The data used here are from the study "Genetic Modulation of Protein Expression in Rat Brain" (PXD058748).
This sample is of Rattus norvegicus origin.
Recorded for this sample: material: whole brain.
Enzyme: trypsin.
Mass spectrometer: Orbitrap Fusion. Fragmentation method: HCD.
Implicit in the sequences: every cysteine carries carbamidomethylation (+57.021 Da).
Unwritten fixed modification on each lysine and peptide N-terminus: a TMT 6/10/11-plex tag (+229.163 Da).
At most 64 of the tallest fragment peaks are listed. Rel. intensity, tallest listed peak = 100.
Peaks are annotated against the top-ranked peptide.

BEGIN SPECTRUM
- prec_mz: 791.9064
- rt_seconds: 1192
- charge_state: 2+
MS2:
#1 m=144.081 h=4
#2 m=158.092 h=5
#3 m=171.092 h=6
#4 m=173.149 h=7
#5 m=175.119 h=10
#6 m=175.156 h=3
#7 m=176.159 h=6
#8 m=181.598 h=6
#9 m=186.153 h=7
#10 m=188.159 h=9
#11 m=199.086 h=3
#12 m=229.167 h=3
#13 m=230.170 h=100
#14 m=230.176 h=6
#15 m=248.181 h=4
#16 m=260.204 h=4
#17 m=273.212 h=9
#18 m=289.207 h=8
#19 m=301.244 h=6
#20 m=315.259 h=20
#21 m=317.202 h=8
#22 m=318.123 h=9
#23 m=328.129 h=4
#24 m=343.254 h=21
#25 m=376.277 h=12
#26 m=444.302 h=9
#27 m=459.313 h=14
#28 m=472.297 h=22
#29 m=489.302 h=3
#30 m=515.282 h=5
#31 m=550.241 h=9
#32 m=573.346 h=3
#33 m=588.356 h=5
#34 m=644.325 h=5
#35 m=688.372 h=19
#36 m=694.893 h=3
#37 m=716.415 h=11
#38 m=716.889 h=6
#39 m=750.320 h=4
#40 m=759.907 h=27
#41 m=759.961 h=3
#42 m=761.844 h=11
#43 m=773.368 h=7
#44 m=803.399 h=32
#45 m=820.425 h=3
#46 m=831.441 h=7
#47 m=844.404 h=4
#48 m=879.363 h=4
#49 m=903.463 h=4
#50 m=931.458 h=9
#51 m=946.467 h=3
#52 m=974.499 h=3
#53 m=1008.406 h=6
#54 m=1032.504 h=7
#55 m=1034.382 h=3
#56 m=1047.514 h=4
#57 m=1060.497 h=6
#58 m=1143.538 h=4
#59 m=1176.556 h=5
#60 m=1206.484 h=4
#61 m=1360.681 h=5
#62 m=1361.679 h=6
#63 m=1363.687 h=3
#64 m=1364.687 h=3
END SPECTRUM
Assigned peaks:
376.277	y_1 +K
343.254	b_1 +L
472.297	b_2 +E
573.346	b_3 +T
688.372	b_4 +D
803.399	b_5 +D
931.458	b_6 +Q
1060.497	b_7 +E
459.313	y_2-CH4SO
588.356	y_3-CH4SO
716.415	y_4-CH4SO
831.441	y_5-CH4SO
946.467	y_6-CH4SO
1047.514	y_7-CH4SO
1176.556	y_8-CH4SO
1143.538	b_8-CH4SO
315.259	a_1
444.302	a_2
903.463	a_6
1032.504	a_7
759.907	prec-CH4SO 2+
230.170	tag ion
Suggested sequence: LETDDQEM[+15.9949]K
Assignment confidence: 99%
Competing matches: none in contention
Modified residues: oxidation on M8; Molecular formula: C60[13C]8H113N13[15N]2O25S; Calculated monoisotopic mass: 1581.7962 Da; Cleavages seen: 8 of 8; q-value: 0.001; Protein: Calcium/calmodulin-dependent protein kinase type IV (Camk4, P13234); Location: 426-434; Observed mass: 1581.798 Da